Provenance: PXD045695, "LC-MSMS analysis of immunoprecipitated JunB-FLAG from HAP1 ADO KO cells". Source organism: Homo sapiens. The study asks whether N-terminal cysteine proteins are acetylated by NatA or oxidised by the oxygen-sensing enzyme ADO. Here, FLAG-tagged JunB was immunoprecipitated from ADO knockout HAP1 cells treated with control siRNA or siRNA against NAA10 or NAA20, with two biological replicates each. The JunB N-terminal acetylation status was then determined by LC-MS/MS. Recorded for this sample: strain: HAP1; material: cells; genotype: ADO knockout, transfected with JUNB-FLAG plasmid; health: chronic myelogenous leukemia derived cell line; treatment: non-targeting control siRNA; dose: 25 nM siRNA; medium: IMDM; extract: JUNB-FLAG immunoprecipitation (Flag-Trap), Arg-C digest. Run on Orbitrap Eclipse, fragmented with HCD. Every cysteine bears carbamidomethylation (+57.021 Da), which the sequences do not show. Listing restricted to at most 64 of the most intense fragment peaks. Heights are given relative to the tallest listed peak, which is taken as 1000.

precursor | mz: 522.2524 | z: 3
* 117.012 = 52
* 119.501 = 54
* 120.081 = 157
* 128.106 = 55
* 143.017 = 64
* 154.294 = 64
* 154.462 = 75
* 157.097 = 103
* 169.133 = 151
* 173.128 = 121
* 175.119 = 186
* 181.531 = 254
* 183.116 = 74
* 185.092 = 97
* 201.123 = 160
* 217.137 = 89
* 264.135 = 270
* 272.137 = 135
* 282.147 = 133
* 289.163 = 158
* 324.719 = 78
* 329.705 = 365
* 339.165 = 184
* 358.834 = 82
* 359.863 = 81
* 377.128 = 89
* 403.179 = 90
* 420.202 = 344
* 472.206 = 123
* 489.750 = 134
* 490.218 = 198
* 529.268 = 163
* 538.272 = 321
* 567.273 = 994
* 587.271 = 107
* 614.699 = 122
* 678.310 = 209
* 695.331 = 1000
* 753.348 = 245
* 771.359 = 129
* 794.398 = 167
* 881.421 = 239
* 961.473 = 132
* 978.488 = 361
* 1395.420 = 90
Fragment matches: 175.119 = y1 +R | 289.163 = y2 +N | 420.202 = y3 +M | 567.273 = y4 +F | 695.331 = y5 +Q | 794.398 = y6 +V | 881.421 = y7 +S | 978.488 = y8 +P | 489.750 = y8(2+) | 538.272 = y9(2+) +P | 201.123 = b2 +IS | 403.179 = b4 +SD | 490.218 = b5 +S | 587.271 = b6 +P | 771.359 = b8 +PS | 272.137 = y2-NH3 | 678.310 = y5-NH3 | 961.473 = y8-NH3 | 529.268 = y9-H2O(2+) | 183.116 = b2-H2O | 472.206 = b5-H2O | 753.348 = b8-H2O | 173.128 = a2 | 157.097 = internal-SP-CO | 185.092 = internal-SP | 264.135 = internal-SPP-H2O | 282.147 = internal-SPP | 377.128 = internal-SSDS | 120.081 = F immonium
ID: ISSDSPPSVQFMNR
Certainty: almost certain
Molecular formula: C66H105N19O23S
Mass error: +0.1 ppm
Share of listed intensity explained: 78%
Cleavages seen: 11 of 13
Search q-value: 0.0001
Source protein: C-X-C motif chemokine 16 (CXCL16, Q9H2A7)
Organism: Homo sapiens
Order not fixed by the main ion series: I1-S2, S3-D4